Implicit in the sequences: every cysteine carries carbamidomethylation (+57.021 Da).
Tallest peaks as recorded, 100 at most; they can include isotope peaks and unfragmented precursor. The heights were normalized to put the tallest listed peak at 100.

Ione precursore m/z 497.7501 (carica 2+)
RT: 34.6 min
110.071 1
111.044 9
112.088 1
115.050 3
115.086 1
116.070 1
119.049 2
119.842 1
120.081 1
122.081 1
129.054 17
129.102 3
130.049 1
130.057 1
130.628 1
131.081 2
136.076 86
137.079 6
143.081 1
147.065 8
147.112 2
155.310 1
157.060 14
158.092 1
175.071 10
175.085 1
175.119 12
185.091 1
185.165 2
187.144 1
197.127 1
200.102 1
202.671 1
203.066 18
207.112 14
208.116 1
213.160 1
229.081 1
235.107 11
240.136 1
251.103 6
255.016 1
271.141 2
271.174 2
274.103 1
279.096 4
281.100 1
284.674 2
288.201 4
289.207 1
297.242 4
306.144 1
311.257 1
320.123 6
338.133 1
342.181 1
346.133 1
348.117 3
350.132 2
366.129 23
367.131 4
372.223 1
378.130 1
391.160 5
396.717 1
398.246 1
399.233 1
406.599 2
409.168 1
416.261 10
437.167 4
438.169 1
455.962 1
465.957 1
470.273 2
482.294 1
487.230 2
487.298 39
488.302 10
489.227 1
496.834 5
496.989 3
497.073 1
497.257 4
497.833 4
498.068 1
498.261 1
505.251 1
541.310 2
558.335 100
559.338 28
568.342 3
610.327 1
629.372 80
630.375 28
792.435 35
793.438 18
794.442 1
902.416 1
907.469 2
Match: SDYAAAQLR
Probability correct: 99%
Modifications: none
Chemical formula: C42H67N13O15
Monoisotopic mass: 993.4880 Da
Error: -2.3 ppm
Share of listed intensity explained: 81%
Source protein: Pre-mRNA-splicing factor SYF2 (SYF2, O95926)
Residues: 125-133
Organism: Homo sapiens
Interpreted peaks: y1+ 175.119 | y2+ 288.201 | y3+ 416.261 | y4+ 487.298 | y5+ 558.335 | y6+ 629.372 | y7+ 792.435 | y7++ 396.717 | y8+ 907.469 | b2+ 203.066 | b3+ 366.129 | b4+ 437.167 | y1-NH3+ 158.092 | y2-NH3+ 271.174 | y3-NH3+ 399.233 | y4-NH3+ 470.273 | y5-NH3+ 541.310 | b3-H2O+ 348.117 | a2+ 175.071 | a3+ 338.133 | a4+ 409.168 | int. AA-CO 115.086 | int. AA 143.081 | int. AQ 200.102 | int. YA-CO 207.112 | int. YA 235.107 | int. DY-CO 251.103 | int. AAQ 271.141 | int. DY 279.096 | int. YAA 306.144 | int. DYA 350.132 | imm R-NH3 112.088 | imm Y 136.076 | imm Y isotope 137.079 | int. YA-CO isotope 208.116 | y2+ isotope 289.207 | b3+ isotope 367.131 | b4+ isotope 438.169 | y4+ isotope 488.302 | y5+ isotope 559.338 | y6+ isotope 630.375 | y7+ isotope 793.438 | y7+ 2nd isotope 794.442

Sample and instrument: The sample under study is from Homo sapiens. Fragmentation mode: HCD.